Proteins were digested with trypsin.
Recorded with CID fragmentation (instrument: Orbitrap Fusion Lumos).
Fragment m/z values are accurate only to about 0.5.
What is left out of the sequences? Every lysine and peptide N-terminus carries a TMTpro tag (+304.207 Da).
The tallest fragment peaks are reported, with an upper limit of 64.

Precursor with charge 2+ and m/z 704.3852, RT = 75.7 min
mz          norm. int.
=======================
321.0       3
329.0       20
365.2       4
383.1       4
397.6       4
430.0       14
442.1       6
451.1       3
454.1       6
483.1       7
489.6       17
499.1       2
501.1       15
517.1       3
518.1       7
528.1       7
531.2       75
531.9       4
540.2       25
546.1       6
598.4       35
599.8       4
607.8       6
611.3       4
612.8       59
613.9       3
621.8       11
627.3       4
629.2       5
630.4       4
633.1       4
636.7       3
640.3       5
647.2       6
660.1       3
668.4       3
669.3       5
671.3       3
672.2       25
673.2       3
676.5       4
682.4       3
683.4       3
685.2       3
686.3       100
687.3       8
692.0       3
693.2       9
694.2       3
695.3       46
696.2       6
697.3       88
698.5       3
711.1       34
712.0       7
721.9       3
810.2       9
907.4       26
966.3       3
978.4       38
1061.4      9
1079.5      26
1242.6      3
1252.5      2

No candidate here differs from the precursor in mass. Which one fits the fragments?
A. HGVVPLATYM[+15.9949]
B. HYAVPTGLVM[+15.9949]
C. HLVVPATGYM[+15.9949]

Candidate A: HGVVPLATYM[+15.9949].

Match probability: 0.99
Peaks accounted for: 329.0 [y2], 430.0 [y3], 442.1 [b1], 483.1 [y4-H2O], 489.6 [b7^2+], 499.1 [b2], 501.1 [y4], 540.2 [b8^2+], 598.4 [b3], 621.8 [b9^2+], 669.3 [a4], 693.2 [y6-H2O], 694.2 [y6-H2O 13C], 695.3 [precursor-H2O^2+], 697.3 [b4], 711.1 [y6], 712.0 [y6 13C], 810.2 [y7], 907.4 [b6], 978.4 [b7], 1061.4 [b8-H2O], 1079.5 [b8], 1242.6 [b9]